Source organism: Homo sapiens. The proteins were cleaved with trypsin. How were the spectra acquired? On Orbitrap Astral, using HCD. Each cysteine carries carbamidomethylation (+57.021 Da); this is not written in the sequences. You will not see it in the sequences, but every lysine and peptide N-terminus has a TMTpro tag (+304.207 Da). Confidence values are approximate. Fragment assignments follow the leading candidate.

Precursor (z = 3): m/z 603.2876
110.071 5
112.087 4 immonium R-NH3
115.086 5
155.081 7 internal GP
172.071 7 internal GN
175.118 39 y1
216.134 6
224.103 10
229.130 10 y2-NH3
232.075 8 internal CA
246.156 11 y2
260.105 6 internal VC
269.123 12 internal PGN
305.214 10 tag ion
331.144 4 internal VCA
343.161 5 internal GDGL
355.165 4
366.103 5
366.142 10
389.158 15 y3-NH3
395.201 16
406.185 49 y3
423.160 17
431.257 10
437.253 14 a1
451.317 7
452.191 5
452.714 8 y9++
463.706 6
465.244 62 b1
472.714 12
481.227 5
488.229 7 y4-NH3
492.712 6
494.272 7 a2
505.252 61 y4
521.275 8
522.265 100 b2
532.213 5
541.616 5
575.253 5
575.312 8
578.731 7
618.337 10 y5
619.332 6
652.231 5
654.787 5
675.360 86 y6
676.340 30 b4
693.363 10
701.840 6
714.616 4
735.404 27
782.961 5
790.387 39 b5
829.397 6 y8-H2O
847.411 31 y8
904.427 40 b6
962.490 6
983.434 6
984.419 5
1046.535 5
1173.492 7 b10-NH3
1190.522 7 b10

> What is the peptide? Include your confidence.
CGPGNNGGDGLVCAR 99%

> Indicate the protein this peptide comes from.
NAD(P)H-hydrate epimerase (NAXE, Q8NCW5), residues 115 to 129.

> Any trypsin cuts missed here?
No.

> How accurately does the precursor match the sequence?
Using the theoretical m/z of 603.2881, one obtains an error of -0.9 ppm.